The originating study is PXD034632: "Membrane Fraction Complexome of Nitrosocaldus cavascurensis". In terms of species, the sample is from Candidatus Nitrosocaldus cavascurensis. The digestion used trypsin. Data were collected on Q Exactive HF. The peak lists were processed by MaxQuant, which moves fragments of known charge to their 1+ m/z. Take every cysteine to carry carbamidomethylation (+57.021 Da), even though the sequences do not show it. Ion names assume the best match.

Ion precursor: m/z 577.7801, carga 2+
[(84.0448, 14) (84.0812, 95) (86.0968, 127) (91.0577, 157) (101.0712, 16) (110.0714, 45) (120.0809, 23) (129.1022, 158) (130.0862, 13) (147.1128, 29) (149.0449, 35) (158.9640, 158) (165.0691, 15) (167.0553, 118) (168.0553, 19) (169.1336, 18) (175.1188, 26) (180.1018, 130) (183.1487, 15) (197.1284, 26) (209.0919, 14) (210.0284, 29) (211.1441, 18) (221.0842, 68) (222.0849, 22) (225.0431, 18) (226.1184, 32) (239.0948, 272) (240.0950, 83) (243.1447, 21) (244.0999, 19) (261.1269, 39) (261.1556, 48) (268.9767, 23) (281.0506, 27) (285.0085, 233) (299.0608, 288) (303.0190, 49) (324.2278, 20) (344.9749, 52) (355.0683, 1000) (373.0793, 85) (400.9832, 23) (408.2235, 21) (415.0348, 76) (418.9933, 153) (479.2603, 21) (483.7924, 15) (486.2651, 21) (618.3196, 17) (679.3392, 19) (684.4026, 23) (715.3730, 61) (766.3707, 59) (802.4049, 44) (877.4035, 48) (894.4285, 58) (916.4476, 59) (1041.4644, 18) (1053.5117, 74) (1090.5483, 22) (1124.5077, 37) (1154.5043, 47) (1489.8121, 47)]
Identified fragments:
| m/z | ion |
|---|---|
| 84.0448 | imm E-H2O |
| 84.0812 | imm K-NH3 |
| 86.0968 | imm L/I |
| 101.0712 | imm Q |
| 120.0809 | imm F |
| 129.1022 | y1-H2O |
| 130.0862 | y1-NH3 |
| 147.1128 | y1 |
| 197.1284 | b2-CH4SO |
| 243.1447 | y2-H2O |
| 261.1269 | b2 |
| 261.1556 | y2 |
| 408.2235 | y3 |
| 479.2603 | y4 |
| 679.3392 | y6 |
| 766.3707 | y7 |
| 1041.4644 | y9 |
Sequence: IM[Oxidation]QSAEAFNK [probable, 90%]
Modified residues: oxidation on M2
Calculated monoisotopic mass: 1153.5438 Da
Matched intensity: 16%
Backbone bonds with an ion: 8 of 9
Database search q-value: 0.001
Protein match: DUF1512 domain-containing protein (NCAV_1076, A0A2K5ARH6)
Position in protein: 204-213
Organism: Candidatus Nitrosocaldus
Precursor neutral mass: 1153.546 Da